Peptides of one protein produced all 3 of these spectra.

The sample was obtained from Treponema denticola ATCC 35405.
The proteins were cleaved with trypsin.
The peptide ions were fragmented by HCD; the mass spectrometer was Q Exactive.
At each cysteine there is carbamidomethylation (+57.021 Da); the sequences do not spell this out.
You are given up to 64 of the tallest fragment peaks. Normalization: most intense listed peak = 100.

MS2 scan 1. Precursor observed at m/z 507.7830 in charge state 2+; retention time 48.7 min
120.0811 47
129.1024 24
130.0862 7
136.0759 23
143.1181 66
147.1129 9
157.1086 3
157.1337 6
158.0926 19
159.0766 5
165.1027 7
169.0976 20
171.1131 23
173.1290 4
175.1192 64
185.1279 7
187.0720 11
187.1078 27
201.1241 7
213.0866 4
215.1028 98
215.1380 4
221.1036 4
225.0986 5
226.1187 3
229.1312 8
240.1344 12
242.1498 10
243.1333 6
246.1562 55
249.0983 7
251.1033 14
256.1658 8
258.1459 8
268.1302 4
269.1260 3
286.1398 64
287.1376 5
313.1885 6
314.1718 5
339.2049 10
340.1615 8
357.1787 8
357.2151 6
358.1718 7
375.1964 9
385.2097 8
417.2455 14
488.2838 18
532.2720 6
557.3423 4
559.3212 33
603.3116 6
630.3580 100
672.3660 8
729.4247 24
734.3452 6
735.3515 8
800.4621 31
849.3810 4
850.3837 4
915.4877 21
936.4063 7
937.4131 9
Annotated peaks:
  175.1192 y1
  246.1562 y2
  375.1964 y3
  488.2838 y4
  559.3212 y5
  630.3580 y6
  729.4247 y7
  800.4621 y8
  915.4877 y9
  215.1028 b2
  286.1398 b3
  385.2097 b4
  157.1086 y1-H2O
  158.0926 y1-NH3
  229.1312 y2-NH3
  358.1718 y3-NH3
  268.1302 b3-H2O
  187.1078 a2
  258.1459 a3
  357.2151 a4
  157.1337 internal AI-CO
  159.0766 internal DA-CO
  185.1279 internal AI
  187.0720 internal DA
  215.1380 internal IE-CO
  242.1498 internal AVA
  243.1333 internal IE
  256.1658 internal AAI
  313.1885 internal AVAA
  314.1718 internal AIE
  357.1787 internal DAVA
Proposed sequence: VDAVAAIEAR 0.99
Probably co-isolated: AVFQHSDMADLER (3+, m/z 506.91): b2 171.1131, y3 417.2455, y4 532.2720, y5 603.3116, y7 849.3810, y8 936.4063

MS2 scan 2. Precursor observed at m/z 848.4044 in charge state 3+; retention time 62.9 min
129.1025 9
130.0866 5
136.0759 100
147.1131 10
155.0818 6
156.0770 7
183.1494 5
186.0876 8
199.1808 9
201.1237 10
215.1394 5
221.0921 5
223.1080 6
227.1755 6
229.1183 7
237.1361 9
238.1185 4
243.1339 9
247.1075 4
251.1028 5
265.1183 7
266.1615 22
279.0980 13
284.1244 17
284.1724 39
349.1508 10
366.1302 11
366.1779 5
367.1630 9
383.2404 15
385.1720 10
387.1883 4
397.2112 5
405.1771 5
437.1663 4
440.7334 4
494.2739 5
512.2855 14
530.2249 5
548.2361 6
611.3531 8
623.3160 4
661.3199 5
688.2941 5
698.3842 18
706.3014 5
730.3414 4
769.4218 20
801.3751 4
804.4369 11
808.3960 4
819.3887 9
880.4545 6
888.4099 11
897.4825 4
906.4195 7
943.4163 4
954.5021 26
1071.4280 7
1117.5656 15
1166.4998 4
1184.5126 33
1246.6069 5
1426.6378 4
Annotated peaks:
  147.1131 y1
  284.1724 y2
  383.2404 y3
  512.2855 y4
  611.3531 y5
  698.3842 y6
  769.4218 y7
  897.4825 y8
  954.5021 y9
  1117.5656 y10
  1246.6069 y11
  397.2112 b4
  661.3199 b6
  819.3887 b8
  906.4195 b9
  1184.5126 b11
  1426.6378 b13
  129.1025 y1-H2O
  130.0866 y1-NH3
  266.1615 y2-H2O
  494.2739 y4-H2O
  880.4545 y8-NH3
  440.7334 y8-NH3++
  730.3414 b7-H2O
  801.3751 b8-H2O
  888.4099 b9-H2O
  1166.4998 b11-H2O
  183.1494 a2
  155.0818 internal PG
  186.0876 internal GQ
  201.1237 internal DL-CO
  215.1394 internal LE-CO
  221.0921 internal YG
  223.1080 internal YS-CO
  229.1183 internal DL
  237.1361 internal VH
  243.1339 internal LE
  247.1075 internal TY-H2O
  251.1028 internal YS
  265.1183 internal TY
  279.0980 internal YD
  284.1244 internal PGE
  349.1508 internal YGQ
  366.1302 internal SYD
  366.1779 internal EVH
  385.1720 internal PGET
  387.1883 internal ASVE
  437.1663 internal ASYD
  548.2361 internal PGETY
  136.0759 imm(Y)
Proposed sequence: LPGETYSASYDLEYGQASVEVHK 0.98

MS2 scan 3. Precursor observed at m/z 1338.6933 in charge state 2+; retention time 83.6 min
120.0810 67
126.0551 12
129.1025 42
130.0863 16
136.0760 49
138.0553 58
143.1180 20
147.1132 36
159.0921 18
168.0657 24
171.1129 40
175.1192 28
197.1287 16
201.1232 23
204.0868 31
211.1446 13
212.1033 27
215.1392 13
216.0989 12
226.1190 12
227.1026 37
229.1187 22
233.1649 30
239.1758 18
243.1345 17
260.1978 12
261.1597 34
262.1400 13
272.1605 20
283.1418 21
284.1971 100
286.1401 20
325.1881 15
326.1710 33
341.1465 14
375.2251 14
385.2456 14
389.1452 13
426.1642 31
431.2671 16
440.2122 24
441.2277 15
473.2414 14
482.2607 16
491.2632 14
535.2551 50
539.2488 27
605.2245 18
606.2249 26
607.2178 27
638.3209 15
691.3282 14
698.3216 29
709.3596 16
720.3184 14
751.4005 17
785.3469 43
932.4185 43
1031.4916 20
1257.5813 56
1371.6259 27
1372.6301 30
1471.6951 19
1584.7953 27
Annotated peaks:
  147.1132 y1
  262.1400 y2
  375.2251 y3
  535.2551 y4
  698.3216 y5
  785.3469 y6
  932.4185 y7
  1031.4916 y8
  1257.5813 y10
  1371.6259 y11
  171.1129 b2
  284.1971 b3
  431.2671 b4
  709.3596 b6
  129.1025 y1-H2O
  130.0863 y1-NH3
  143.1180 a2
  272.1605 internal ITG
  326.1710 internal PEV
  341.1465 internal NPE
  385.2456 internal ITGI
  426.1642 internal FYD
  440.2122 internal VNPE
  473.2414 internal PEVF
  539.2488 internal LFYD
  120.0810 imm(F)
  136.0760 imm(Y)
  1372.6301 y11 isotope
Proposed sequence: GILFYDITGILVNPEVFSYCLDK 0.99

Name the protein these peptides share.
Adenine phosphoribosyltransferase (apt, Q73M27).

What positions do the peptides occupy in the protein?
GILFYDITGILVNPEVFSYCLDK (32-54), VDAVAAIEAR (64-73), LPGETYSASYDLEYGQASVEVHK (98-120).

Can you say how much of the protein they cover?
56 of its 190 residues (29%).